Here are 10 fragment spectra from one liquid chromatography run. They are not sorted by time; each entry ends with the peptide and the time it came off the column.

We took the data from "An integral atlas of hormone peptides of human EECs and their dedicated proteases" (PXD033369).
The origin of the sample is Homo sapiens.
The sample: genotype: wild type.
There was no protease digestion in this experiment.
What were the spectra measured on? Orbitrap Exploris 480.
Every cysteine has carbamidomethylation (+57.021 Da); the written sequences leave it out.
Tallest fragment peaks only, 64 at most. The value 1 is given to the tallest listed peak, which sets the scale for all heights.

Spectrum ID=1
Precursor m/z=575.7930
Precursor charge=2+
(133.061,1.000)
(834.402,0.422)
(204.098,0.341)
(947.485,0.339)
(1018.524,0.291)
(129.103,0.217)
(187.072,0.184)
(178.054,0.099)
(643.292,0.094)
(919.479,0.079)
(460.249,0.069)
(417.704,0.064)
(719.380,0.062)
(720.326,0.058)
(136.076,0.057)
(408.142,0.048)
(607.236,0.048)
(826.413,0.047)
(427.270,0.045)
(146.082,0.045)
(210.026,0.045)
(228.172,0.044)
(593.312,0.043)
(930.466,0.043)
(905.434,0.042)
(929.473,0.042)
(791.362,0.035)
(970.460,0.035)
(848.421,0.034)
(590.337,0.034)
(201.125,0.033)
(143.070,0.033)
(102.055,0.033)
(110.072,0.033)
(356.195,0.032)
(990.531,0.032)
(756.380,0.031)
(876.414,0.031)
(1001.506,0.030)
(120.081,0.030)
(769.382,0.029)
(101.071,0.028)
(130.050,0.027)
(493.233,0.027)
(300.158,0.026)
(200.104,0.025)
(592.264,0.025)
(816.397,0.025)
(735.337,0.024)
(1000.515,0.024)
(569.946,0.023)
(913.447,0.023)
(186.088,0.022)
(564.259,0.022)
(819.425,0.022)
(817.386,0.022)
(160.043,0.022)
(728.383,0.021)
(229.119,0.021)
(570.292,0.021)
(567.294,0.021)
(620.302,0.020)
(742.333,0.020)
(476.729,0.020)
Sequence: VKAQYEDIAN
Assignment confidence: firm
Interpreted peaks: 101.071 -> immonium Q | 102.055 -> immonium E | 133.061 -> y1 | 136.076 -> immonium Y | 186.088 -> y2-H2O | 187.072 -> y2-NH3 | 200.104 -> internal AQ | 201.125 -> internal DI-CO | 204.098 -> y2 | 228.172 -> b2 | 229.119 -> internal DI | 300.158 -> y3-NH3 | 408.142 -> internal YED | 417.704 -> b7²⁺ | 427.270 -> b4 | 590.337 -> b5 | 719.380 -> b6 | 816.397 -> b7-H2O | 834.402 -> b7 | 929.473 -> b8-H2O | 930.466 -> b8-NH3 | 947.485 -> b8 | 990.531 -> a9 | 1000.515 -> b9-H2O | 1001.506 -> b9-NH3 | 1018.524 -> b9
Recorded at 23.7 min

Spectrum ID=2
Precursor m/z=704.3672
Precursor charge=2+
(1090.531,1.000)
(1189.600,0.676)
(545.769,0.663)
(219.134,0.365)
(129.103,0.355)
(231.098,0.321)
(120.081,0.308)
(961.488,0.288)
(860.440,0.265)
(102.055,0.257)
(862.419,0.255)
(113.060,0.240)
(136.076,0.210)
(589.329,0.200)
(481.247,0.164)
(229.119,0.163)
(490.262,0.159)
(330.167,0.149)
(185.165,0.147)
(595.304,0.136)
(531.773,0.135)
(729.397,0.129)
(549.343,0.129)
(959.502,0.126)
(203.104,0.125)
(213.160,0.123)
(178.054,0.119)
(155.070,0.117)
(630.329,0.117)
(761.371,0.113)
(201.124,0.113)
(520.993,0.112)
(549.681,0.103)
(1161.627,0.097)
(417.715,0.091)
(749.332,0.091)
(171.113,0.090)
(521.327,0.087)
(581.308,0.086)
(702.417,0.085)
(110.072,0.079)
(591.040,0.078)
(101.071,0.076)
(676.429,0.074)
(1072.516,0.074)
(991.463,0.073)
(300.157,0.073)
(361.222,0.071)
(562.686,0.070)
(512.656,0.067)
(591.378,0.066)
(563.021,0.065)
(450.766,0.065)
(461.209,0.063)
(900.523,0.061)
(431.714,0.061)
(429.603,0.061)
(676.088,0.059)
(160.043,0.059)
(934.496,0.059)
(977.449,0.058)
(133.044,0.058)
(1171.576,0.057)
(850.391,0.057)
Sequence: TEVMKCIVEVIS
Assignment confidence: firm
Interpreted peaks: 102.055 -> immonium E | 133.044 -> immonium C(cam) | 185.165 -> internal IV-CO | 201.124 -> y2-H2O | 203.104 -> a2 | 213.160 -> internal IV | 219.134 -> y2 | 229.119 -> internal EV | 231.098 -> b2 | 330.167 -> b3 | 431.714 -> b7²⁺ | 461.209 -> b4 | 481.247 -> b8²⁺ | 545.769 -> b9²⁺ | 595.304 -> b10²⁺ | 749.332 -> b6 | 862.419 -> b7 | 961.488 -> b8 | 1072.516 -> b9-H2O | 1090.531 -> b9 | 1189.600 -> b10
Recorded at 76.6 min

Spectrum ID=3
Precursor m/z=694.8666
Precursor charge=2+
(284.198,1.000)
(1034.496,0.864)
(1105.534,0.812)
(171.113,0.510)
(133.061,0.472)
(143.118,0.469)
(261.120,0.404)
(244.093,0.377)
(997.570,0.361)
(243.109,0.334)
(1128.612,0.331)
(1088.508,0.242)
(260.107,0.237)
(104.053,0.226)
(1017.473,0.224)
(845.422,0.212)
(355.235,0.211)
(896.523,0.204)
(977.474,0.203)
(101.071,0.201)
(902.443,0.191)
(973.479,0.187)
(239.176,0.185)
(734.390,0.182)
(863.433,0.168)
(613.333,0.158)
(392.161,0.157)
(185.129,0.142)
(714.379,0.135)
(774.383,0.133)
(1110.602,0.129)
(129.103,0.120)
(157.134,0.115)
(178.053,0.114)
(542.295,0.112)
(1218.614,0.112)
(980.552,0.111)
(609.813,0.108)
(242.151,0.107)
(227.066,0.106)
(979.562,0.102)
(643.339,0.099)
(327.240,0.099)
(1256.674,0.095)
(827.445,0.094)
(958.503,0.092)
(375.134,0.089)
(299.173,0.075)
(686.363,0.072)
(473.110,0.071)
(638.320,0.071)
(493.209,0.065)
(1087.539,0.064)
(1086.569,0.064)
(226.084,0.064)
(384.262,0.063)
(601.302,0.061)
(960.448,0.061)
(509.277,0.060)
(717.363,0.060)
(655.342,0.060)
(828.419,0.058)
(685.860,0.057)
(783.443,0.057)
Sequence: GLLAGNEKLTMQN
Assignment confidence: firm
Interpreted peaks: 101.071 -> immonium Q | 104.053 -> immonium M | 133.061 -> y1 | 143.118 -> a2 | 157.134 -> internal LA-CO | 171.113 -> b2 | 185.129 -> internal LA | 242.151 -> internal LAG | 243.109 -> y2-H2O | 244.093 -> y2-NH3 | 260.107 -> internal MQ | 261.120 -> y2 | 284.198 -> b3 | 327.240 -> a4 | 355.235 -> b4 | 375.134 -> y3-NH3 | 392.161 -> y3 | 493.209 -> y4 | 509.277 -> b6-NH3 | 601.302 -> y11-NH3²⁺ | 609.813 -> y11²⁺ | 638.320 -> b7-NH3 | 655.342 -> b7 | 685.860 -> p-H2O²⁺ | 686.363 -> p-H2O²⁺ M+1 | 717.363 -> y6-NH3 | 734.390 -> y6 | 783.443 -> b8 | 845.422 -> y7-H2O | 863.433 -> y7 | 896.523 -> b9 | 960.448 -> y8-NH3 | 977.474 -> y8 | 979.562 -> b10-H2O | 980.552 -> b10-NH3 | 997.570 -> b10 | 1017.473 -> y9-NH3 | 1034.496 -> y9 | 1088.508 -> y10-NH3 | 1105.534 -> y10 | 1110.602 -> b11-H2O | 1128.612 -> b11 | 1218.614 -> y11 | 1256.674 -> b12
Recorded at 48.2 min

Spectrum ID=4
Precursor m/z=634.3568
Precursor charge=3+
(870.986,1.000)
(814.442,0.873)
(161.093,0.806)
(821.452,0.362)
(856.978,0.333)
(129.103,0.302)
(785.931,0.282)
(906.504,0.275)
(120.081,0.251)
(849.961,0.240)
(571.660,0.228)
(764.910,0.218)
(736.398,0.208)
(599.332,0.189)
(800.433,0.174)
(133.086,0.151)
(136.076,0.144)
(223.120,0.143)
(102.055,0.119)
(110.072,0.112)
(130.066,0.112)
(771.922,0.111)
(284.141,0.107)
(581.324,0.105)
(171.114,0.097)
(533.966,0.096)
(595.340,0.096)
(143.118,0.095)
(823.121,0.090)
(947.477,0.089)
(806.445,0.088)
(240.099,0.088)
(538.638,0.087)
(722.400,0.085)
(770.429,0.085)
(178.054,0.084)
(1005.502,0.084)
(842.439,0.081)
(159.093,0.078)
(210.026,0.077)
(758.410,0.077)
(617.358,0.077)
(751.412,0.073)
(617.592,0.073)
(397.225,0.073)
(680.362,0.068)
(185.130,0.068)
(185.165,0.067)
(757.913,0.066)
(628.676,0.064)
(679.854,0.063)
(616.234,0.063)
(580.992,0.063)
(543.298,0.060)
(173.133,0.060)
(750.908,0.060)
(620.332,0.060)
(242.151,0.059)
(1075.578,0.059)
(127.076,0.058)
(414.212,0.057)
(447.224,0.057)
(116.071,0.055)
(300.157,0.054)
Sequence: [-17.0265]-QQATEHRLKPWLVGLAA
Assignment confidence: firm
Interpreted peaks: 102.055 -> immonium E | 110.072 -> immonium H | 143.118 -> internal GL-CO | 159.093 -> immonium W | 161.093 -> y2 | 171.114 -> internal GL | 185.130 -> internal LA | 240.099 -> b2 | 242.151 -> internal GLA | 284.141 -> internal PW | 397.225 -> internal PWL | 628.676 -> p-NH3³⁺ | 679.854 -> b11²⁺ | 736.398 -> b12²⁺ | 785.931 -> b13²⁺ | 814.442 -> b14²⁺ | 870.986 -> b15²⁺ | 906.504 -> b16²⁺ | 947.477 -> b8 | 1075.578 -> b9
Recorded at 72.3 min

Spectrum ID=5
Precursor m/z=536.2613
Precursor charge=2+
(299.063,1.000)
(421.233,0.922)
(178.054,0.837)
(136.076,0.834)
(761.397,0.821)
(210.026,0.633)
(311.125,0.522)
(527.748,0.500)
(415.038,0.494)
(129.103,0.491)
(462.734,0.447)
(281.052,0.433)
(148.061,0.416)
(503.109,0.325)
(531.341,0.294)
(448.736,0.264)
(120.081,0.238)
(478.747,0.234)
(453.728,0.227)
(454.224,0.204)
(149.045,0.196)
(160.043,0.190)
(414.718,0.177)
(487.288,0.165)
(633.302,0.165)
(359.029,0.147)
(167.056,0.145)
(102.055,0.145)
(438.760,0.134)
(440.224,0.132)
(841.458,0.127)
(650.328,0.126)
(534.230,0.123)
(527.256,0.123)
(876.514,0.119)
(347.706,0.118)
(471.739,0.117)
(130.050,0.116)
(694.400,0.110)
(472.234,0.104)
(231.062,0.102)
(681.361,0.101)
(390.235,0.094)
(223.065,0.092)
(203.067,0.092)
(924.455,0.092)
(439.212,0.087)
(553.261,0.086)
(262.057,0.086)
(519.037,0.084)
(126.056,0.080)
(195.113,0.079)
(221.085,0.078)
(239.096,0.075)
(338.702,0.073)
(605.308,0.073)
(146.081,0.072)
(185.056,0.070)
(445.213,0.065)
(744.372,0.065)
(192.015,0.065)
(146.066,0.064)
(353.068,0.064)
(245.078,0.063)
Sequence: DDFRVKYE
Assignment confidence: firm
Interpreted peaks: 102.055 -> immonium E | 120.081 -> immonium F | 130.050 -> y1-H2O | 136.076 -> immonium Y | 148.061 -> y1 | 203.067 -> a2 | 231.062 -> b2 | 311.125 -> y2 | 421.233 -> y6²⁺ | 453.728 -> b7-H2O²⁺ | 454.224 -> b7-NH3²⁺ | 462.734 -> b7²⁺ | 478.747 -> y7²⁺ | 527.256 -> p-H2O²⁺ | 527.748 -> p-NH3²⁺ | 531.341 -> internal FRVK | 534.230 -> b4 | 605.308 -> a5 | 633.302 -> b5 | 744.372 -> b6-NH3 | 761.397 -> b6 | 841.458 -> y6 | 924.455 -> b7
Recorded at 29.5 min

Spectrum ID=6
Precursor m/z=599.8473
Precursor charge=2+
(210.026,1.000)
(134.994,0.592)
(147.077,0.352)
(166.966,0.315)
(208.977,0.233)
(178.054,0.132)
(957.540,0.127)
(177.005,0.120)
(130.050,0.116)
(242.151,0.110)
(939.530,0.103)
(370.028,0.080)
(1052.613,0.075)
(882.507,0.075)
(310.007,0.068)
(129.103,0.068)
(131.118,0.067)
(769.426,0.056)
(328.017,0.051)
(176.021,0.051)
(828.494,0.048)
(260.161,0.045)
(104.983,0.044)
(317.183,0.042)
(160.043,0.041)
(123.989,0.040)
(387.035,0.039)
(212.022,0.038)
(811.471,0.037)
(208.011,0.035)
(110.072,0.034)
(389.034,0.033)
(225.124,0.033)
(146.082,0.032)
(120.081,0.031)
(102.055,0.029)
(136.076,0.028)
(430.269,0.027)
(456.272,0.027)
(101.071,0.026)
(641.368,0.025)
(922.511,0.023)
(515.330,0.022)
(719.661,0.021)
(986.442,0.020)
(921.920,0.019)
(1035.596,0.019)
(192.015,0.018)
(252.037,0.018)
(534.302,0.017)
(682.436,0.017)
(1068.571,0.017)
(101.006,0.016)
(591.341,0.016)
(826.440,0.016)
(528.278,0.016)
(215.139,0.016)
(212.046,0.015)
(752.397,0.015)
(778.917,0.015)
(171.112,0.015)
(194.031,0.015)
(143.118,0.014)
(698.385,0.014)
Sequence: LQEGKNVIGLQ
Assignment confidence: firm
Interpreted peaks: 101.071 -> immonium Q | 102.055 -> immonium E | 130.050 -> y1-NH3 | 147.077 -> y1 | 225.124 -> b2-NH3 | 242.151 -> b2 | 260.161 -> y2 | 317.183 -> y3 | 430.269 -> y4 | 534.302 -> y10-H2O²⁺ | 752.397 -> b7-NH3 | 769.426 -> b7 | 811.471 -> y8-NH3 | 828.494 -> y8 | 882.507 -> b8 | 922.511 -> b9-NH3 | 939.530 -> b9 | 957.540 -> y9 | 1035.596 -> b10-NH3 | 1052.613 -> b10 | 1068.571 -> y10-NH3
Recorded at 39.9 min

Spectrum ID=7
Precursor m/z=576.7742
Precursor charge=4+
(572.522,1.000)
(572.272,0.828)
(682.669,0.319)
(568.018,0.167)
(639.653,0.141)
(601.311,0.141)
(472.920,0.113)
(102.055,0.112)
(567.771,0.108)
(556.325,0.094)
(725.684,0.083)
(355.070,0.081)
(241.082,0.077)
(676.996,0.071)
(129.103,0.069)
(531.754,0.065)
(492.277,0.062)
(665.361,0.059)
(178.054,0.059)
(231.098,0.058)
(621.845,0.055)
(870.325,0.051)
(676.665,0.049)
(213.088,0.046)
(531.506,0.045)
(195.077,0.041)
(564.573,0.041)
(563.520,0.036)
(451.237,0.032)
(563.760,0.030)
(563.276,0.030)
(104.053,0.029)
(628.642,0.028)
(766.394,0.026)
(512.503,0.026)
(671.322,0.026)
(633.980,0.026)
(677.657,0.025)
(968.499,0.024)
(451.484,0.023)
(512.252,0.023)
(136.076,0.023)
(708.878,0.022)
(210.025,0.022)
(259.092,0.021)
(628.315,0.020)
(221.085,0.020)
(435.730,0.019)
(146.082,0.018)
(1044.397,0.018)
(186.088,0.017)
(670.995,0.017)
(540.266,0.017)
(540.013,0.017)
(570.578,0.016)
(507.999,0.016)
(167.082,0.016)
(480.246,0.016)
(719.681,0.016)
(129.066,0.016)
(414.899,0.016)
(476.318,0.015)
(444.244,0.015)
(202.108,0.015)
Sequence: EEEDNRDSSMKLSFRARAY
Assignment confidence: firm
Interpreted peaks: 102.055 -> a1 | 104.053 -> immonium M | 136.076 -> immonium Y | 231.098 -> a2 | 241.082 -> b2-H2O | 259.092 -> b2 | 414.899 -> y10³⁺ | 435.730 -> y7²⁺ | 472.920 -> y12³⁺ | 492.277 -> y8²⁺ | 512.252 -> y17⁴⁺ | 512.503 -> y17⁴⁺ M+1 | 556.325 -> y9²⁺ | 572.272 -> p-H2O⁴⁺ | 572.522 -> p-NH3⁴⁺ | 601.311 -> y15³⁺ | 621.845 -> y10²⁺ | 639.653 -> y16³⁺ | 665.361 -> y11²⁺ | 682.669 -> y17³⁺ | 708.878 -> y12²⁺ | 725.684 -> y18³⁺ | 766.394 -> y13²⁺ | 870.325 -> b7-H2O | 1044.397 -> b9-H2O
Recorded at 36.1 min

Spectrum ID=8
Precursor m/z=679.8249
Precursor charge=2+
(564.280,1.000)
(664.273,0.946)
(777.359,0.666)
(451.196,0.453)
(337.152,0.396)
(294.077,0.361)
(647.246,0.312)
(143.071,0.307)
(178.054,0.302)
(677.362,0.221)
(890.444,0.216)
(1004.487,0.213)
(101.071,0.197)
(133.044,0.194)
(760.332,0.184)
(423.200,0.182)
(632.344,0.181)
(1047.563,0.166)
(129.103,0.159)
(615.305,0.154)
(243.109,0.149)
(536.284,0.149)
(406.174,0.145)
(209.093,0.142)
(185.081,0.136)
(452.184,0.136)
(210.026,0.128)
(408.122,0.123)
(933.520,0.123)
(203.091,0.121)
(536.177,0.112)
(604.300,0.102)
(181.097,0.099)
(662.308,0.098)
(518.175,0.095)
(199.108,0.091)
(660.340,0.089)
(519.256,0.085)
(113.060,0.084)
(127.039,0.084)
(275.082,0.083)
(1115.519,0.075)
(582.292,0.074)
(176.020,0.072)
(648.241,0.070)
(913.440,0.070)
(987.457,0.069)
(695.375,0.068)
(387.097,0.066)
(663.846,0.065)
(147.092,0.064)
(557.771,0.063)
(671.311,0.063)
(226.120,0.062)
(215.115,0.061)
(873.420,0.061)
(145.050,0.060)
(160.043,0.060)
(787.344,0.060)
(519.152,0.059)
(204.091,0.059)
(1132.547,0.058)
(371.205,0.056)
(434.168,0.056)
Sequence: EPQNLIKQNCD
Assignment confidence: firm
Interpreted peaks: 101.071 -> immonium Q | 133.044 -> immonium C(cam) | 199.108 -> a2 | 209.093 -> b2-H2O | 215.115 -> internal QN-CO | 226.120 -> internal PQ | 243.109 -> internal QN | 275.082 -> internal NC | 294.077 -> y2 | 337.152 -> b3-H2O | 371.205 -> internal KQN | 408.122 -> y3 | 451.196 -> b4-H2O | 452.184 -> b4-NH3 | 519.152 -> y4-NH3 | 536.177 -> y4 | 557.771 -> y9-H2O²⁺ | 564.280 -> b5-H2O | 582.292 -> b5 | 604.300 -> b10-H2O²⁺ | 615.305 -> y10²⁺ | 647.246 -> y5-NH3 | 664.273 -> y5 | 671.311 -> p-NH3²⁺ | 677.362 -> b6-H2O | 695.375 -> b6 | 760.332 -> y6-NH3 | 777.359 -> y6 | 873.420 -> y7-NH3 | 890.444 -> y7 | 933.520 -> b8-H2O | 987.457 -> y8-NH3 | 1004.487 -> y8 | 1047.563 -> b9-H2O | 1115.519 -> y9-NH3 | 1132.547 -> y9
Recorded at 22.8 min

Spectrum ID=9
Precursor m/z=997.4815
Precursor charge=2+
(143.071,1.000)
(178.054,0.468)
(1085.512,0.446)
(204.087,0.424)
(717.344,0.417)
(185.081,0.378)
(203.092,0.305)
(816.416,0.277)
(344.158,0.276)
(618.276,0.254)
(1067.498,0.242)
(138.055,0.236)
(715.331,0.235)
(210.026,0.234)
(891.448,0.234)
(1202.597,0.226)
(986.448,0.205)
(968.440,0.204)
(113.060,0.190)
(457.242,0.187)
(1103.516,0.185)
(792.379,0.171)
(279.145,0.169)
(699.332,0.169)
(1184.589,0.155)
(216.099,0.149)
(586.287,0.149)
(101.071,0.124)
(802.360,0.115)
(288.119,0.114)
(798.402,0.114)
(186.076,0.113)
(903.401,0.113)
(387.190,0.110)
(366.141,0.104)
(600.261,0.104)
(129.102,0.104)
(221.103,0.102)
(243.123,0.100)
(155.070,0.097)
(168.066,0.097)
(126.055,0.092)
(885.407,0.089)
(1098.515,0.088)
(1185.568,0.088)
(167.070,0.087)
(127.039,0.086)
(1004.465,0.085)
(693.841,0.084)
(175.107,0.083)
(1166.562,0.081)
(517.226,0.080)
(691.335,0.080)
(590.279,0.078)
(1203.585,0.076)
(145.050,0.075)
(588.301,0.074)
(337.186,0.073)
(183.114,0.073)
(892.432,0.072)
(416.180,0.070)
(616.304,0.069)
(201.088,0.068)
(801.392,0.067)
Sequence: SQQIEESTTVVTTQSAEVG
Assignment confidence: firm
Interpreted peaks: 101.071 -> immonium Q | 175.107 -> y2 | 216.099 -> b2 | 288.119 -> internal SAE | 344.158 -> b3 | 387.190 -> internal SAEV | 416.180 -> internal QSAE | 457.242 -> b4 | 586.287 -> b5 | 590.279 -> y6 | 691.335 -> y7 | 715.331 -> b6 | 792.379 -> y8 | 802.360 -> b7 | 885.407 -> b8-H2O | 891.448 -> y9 | 903.401 -> b8 | 986.448 -> b9-H2O | 1004.465 -> b9 | 1085.512 -> b10-H2O | 1103.516 -> b10 | 1184.589 -> b11-H2O | 1185.568 -> b11-NH3 | 1202.597 -> b11
Recorded at 41.0 min

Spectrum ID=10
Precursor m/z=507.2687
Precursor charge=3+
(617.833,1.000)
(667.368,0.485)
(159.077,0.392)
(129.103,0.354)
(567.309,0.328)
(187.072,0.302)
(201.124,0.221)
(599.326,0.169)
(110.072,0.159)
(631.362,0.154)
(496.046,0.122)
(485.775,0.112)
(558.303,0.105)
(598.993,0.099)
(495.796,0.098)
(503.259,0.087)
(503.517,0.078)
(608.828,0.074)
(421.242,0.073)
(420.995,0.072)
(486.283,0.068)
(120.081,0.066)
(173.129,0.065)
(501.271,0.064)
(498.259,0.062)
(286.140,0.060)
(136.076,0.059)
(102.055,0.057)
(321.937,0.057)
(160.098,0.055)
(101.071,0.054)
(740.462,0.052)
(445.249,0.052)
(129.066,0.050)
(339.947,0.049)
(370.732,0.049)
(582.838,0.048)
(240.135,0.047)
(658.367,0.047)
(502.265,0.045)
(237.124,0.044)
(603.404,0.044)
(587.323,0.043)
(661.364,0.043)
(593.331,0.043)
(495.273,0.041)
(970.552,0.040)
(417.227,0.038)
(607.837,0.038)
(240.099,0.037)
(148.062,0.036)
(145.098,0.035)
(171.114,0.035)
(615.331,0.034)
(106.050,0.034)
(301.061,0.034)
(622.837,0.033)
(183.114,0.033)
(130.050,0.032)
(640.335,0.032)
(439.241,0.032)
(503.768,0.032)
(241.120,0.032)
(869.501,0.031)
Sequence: DAVTYTEHAKRKT
Assignment confidence: firm
Interpreted peaks: 102.055 -> y1-H2O | 110.072 -> immonium H | 136.076 -> immonium Y | 159.077 -> a2 | 171.114 -> internal AV | 173.129 -> internal VT-CO | 183.114 -> internal VT-H2O | 187.072 -> b2 | 201.124 -> internal VT | 286.140 -> b3 | 370.732 -> y6²⁺ | 445.249 -> y11³⁺ | 485.775 -> y8²⁺ | 501.271 -> p-H2O³⁺ | 558.303 -> y9-H2O²⁺ | 567.309 -> y9²⁺ | 608.828 -> y10-H2O²⁺ | 617.833 -> y10²⁺ | 658.367 -> y11-H2O²⁺ | 667.368 -> y11²⁺ | 740.462 -> y6 | 869.501 -> y7 | 970.552 -> y8
Recorded at 12.7 min